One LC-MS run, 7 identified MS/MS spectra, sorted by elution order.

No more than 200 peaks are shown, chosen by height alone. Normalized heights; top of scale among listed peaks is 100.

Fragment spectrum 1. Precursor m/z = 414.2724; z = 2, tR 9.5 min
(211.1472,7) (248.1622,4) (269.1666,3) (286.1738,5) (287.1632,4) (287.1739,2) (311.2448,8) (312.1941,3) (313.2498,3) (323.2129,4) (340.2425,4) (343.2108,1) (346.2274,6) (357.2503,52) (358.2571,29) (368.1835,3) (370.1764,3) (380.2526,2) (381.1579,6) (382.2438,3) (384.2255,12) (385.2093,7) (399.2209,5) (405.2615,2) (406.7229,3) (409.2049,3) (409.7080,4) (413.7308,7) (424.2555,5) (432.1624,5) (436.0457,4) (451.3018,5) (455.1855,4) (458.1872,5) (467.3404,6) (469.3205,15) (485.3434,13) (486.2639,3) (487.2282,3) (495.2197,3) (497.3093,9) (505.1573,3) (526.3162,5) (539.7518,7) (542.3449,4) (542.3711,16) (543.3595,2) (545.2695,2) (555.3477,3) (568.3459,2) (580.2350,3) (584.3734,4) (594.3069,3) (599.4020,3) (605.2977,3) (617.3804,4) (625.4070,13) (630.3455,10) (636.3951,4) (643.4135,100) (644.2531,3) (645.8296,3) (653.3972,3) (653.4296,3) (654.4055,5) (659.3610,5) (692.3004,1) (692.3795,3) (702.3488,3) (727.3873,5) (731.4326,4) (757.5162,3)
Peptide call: AITGKPIK 0.99
Mods: none
Formula: C38H70N10O10
Calculated monoisotopic mass: 826.5276 Da
Precursor error: +3.1 ppm
Organism: Brucella abortus
Peaks accounted for: y6 (643.4135), y3 (357.2503), y5 (542.3711), y6-H2O (625.4070), y4 (485.3434), int(TGKP) (384.2255), b3 (286.1738), int(TGK) (287.1739), precursor-H2O++ (405.2615), b6 (568.3459)

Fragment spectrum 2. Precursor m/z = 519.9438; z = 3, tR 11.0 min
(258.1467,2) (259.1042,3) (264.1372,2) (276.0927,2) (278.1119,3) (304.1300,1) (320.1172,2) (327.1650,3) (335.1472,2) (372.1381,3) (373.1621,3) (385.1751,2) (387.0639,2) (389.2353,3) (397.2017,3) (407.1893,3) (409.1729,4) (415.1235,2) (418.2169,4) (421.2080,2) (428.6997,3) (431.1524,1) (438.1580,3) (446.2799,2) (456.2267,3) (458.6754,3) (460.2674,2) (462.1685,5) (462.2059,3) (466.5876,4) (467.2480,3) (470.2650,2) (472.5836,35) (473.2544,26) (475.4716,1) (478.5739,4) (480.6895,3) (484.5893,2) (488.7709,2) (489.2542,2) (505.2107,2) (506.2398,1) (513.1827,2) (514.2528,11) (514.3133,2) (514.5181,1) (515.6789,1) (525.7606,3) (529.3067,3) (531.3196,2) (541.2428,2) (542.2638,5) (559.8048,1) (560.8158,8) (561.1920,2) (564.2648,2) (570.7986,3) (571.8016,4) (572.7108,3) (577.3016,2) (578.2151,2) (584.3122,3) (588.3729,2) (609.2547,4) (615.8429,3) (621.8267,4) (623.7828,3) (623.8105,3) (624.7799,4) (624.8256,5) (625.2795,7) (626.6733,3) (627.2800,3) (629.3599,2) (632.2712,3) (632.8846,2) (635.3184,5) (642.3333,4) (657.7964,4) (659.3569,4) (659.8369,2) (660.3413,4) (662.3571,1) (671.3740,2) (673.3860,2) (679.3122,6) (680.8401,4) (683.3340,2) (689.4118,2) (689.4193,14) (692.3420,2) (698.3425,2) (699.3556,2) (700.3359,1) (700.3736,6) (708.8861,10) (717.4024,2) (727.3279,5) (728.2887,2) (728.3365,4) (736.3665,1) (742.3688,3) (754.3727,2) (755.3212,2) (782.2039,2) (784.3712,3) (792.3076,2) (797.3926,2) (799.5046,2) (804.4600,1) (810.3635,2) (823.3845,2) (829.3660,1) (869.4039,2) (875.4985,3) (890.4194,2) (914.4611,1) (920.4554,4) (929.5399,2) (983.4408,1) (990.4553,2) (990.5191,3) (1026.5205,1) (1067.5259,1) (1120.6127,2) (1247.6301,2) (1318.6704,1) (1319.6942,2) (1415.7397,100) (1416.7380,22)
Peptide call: AAPAEKDADTKALEK 0.99
Mods: none
Formula: C66H112N18O25
Calculated monoisotopic mass: 1556.8046 Da
Precursor error: +3.2 ppm
Organism: Brucella abortus
Peaks accounted for: y13 (1415.7397), y13+++ (472.5836), y13 13C (1416.7380), y6 (689.4193), y8 (875.4985), y3 (389.2353), y9 (990.5191), b9 (869.4039), y4 (460.2674), y5 (588.3729), y13-H2O++ (699.3556), y11 (1247.6301), y12++ (659.8369), y2-H2O (258.1467), b8 (754.3727), b7 (683.3340), y7 (804.4600), b8-H2O (736.3665), y12 (1318.6704), y10++ (559.8048)

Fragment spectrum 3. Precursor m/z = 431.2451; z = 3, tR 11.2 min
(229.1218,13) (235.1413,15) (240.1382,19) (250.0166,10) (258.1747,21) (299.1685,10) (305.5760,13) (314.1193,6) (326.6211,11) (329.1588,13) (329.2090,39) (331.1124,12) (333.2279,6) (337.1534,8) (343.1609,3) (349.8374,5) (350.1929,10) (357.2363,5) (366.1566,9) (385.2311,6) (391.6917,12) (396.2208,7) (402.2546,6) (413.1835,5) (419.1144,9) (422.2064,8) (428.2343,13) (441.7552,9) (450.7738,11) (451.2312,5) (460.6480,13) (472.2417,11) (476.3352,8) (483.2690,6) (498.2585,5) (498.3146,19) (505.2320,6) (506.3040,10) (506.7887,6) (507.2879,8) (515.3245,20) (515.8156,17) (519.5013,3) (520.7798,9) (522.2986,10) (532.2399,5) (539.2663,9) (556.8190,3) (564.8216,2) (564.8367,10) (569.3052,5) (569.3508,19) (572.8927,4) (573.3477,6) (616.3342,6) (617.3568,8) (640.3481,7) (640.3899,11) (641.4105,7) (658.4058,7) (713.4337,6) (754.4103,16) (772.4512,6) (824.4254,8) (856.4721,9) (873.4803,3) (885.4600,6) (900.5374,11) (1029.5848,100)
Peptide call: YVEKDAALARR 0.99
Mods: none
Formula: C56H94N18O17
Calculated monoisotopic mass: 1290.7044 Da
Precursor error: +7.0 ppm
Organism: Brucella abortus
Peaks accounted for: y9 (1029.5848), y6++ (329.2090), y4++ (258.1747), y4-NH3 (498.3146), y5-NH3 (569.3508), a2 (235.1413), y8++ (450.7738), b9-H2O++ (472.2417), y6-NH3 (640.3899), y8 (900.5374), y3-NH3 (385.2311), y3 (402.2546), y7 (772.4512), y9-NH3++ (506.7887), y10++ (564.8216)

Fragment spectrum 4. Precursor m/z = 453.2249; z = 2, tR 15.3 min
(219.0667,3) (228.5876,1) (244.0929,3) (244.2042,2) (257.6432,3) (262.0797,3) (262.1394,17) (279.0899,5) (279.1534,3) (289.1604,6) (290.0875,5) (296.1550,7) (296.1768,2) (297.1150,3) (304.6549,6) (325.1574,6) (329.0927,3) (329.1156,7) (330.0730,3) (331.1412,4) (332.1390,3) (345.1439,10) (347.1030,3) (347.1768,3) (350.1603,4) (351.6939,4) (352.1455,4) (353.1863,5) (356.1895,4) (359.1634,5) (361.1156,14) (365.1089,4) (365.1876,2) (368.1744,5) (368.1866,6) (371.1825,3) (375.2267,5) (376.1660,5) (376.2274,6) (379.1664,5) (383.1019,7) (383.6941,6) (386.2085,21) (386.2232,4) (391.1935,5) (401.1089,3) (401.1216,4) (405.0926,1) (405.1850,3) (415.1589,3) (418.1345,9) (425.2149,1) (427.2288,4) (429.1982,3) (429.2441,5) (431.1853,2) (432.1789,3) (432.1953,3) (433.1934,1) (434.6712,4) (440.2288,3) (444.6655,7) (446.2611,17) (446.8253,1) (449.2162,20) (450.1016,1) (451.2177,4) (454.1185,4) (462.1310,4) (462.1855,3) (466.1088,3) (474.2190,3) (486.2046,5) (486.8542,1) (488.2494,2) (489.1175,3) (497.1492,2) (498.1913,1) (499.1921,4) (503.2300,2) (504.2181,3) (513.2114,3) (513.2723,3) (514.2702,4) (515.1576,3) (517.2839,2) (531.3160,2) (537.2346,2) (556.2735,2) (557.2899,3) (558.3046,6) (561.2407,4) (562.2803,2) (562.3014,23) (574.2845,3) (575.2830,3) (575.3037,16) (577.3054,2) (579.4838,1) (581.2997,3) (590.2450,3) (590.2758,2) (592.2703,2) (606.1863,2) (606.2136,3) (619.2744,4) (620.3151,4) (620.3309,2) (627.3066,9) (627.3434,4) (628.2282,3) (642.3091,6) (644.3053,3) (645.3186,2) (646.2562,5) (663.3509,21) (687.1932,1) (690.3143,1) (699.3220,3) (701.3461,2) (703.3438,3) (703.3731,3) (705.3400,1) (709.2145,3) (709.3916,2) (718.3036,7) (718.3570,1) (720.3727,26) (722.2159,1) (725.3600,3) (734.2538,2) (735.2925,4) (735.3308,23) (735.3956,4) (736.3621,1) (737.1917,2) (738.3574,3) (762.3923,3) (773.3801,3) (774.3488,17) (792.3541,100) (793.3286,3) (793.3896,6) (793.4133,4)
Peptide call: LGC(+57.02)EALDK 0.99
Mods: carbamidomethylation on C3
Formula: C37H64N10O14S
Calculated monoisotopic mass: 904.4324 Da
Precursor error: +3.1 ppm
Organism: Brucella abortus
Peaks accounted for: y7 (792.3541), y6 (735.3308), y2 (262.1394), y7-H2O (774.3488), y4 (446.2611), y5 (575.3037), int(C(+57.02)EA) (361.1156), y6-NH3 (718.3036), y6++ (368.1744), y3 (375.2267), y6-H2O++ (359.1634), b3 (331.1412), y5-H2O++ (279.1534), int(GC(+57.02)E-H2O) (329.0927), int(EALD) (429.1982), b5-H2O (513.2114), y5-H2O (557.2899), int(GC(+57.02)E) (347.1030), b6 (644.3053)
Further peaks fit a co-eluting peptide: DAGTLGNMK/2 at m/z 453.72, with b3 (244.0929), y4 (449.2162), y5 (562.3014), y6 (663.3509), y7 (720.3727)

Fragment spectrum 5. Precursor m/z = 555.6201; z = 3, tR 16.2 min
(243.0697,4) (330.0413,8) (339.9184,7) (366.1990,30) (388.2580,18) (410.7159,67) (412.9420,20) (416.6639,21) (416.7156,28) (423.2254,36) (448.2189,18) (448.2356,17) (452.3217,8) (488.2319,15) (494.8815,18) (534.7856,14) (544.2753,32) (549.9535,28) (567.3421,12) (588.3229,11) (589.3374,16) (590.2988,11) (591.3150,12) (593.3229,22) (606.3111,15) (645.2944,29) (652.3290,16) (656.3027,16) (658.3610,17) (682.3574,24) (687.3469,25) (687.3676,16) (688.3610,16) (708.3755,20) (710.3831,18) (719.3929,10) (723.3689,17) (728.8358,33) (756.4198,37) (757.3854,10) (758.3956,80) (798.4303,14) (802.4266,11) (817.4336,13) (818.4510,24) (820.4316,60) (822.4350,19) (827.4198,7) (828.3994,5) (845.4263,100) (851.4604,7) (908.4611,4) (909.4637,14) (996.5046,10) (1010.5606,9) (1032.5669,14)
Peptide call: YAGRPAAASPATGLM(+15.99)SK 0.90
Mods: oxidation on M15
Formula: C71H117N21O23S
Calculated monoisotopic mass: 1663.8352 Da
Precursor error: +2.0 ppm
Organism: Brucella abortus
Peaks accounted for: b9 (845.4263), b8 (758.3956), y8++ (410.7159), y8 (820.4316), b9++ (423.2254), precursor-NH3+++ (549.9535), b4 (448.2356), y7 (723.3689), y6 (652.3290), b7 (687.3676), a9 (817.4336), y8-H2O (802.4266), b11-NH3 (996.5046), b9-H2O (827.4198), b9-NH3 (828.3994)

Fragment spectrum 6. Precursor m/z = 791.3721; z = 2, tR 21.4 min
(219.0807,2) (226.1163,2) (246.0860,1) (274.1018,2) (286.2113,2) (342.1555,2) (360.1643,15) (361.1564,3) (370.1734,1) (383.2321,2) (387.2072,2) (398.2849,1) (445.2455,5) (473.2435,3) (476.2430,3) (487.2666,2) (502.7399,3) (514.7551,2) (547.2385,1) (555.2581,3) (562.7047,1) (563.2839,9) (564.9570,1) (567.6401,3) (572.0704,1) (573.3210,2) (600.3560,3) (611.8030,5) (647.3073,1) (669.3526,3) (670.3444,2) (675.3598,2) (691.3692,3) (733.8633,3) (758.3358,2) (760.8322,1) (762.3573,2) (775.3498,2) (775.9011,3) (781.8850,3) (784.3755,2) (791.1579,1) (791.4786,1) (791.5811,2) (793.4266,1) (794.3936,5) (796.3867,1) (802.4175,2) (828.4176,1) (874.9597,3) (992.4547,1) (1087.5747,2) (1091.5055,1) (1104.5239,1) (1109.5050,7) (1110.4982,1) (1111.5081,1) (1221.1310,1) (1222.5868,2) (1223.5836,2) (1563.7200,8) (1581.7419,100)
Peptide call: DMLLSSEDKSATER 0.90
Mods: none
Formula: C63H108N18O27S
Calculated monoisotopic mass: 1580.7352 Da
Precursor error: -3.5 ppm
Organism: Brucella abortus
Peaks accounted for: precursor (1581.7419), b3 (360.1643), y5 (563.2839), y10 (1109.5050), y11++ (611.8030), a4 (445.2455), y4 (476.2430), y10++ (555.2581), y6 (691.3692), y13++ (733.8633), y9-H2O++ (502.7399), b4 (473.2435), b7-H2O (758.3358), y11 13C (1223.5836), y11 (1222.5868), a2 (219.0807), b3-H2O (342.1555), y10-H2O (1091.5055), b6 (647.3073)

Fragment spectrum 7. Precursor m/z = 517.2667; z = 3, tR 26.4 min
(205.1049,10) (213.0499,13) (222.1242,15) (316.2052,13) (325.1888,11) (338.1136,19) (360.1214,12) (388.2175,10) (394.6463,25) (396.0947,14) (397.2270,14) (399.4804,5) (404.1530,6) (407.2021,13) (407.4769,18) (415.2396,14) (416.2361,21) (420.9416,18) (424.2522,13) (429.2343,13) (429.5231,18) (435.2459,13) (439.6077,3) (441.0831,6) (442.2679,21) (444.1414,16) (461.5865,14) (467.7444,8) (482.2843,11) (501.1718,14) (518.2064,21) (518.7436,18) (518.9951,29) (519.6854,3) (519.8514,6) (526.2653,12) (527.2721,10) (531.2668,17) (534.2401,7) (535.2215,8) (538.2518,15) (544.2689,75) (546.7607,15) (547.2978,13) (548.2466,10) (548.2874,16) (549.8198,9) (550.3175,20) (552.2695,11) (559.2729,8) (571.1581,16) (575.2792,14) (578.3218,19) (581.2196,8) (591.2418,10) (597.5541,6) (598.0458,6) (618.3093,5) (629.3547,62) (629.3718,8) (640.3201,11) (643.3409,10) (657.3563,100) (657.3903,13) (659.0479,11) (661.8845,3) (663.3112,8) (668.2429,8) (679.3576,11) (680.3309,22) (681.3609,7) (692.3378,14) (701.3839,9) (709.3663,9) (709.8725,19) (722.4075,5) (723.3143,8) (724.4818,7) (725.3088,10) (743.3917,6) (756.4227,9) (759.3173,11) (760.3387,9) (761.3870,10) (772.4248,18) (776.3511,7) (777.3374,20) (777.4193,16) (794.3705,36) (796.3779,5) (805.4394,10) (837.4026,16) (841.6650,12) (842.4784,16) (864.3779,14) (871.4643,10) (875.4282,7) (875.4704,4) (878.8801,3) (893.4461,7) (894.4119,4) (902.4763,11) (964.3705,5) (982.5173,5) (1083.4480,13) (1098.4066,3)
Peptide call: KQASELVDKVGFDN 0.99
Mods: none
Formula: C67H108N18O24
Calculated monoisotopic mass: 1548.7784 Da
Precursor error: -0.1 ppm
Organism: Brucella abortus
Peaks accounted for: b6 (657.3563), b5 (544.2689), y7 (794.3705), int(VDKV) (442.2679), y7-NH3 (777.3374), b11++ (578.3218), b4-H2O (397.2270), int(SELV) (429.2343), b5-H2O (526.2653), b6-NH3 (640.3201), b8 (871.4643), b12-NH3++ (643.3409), b13++ (709.3663), b7 (756.4227), b10++ (549.8198), y10-H2O++ (559.2729), y7-H2O (776.3511), y8-H2O (875.4282), y8 (893.4461), b9-NH3 (982.5173)

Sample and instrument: Species of origin: Brucella abortus. Recorded for this sample: material: cell lysate; extract: Strep-tag affinity pull-down of MpcA (MagStrep XT beads). The sample was digested using trypsin. Mass spectrometer used: timsTOF Pro.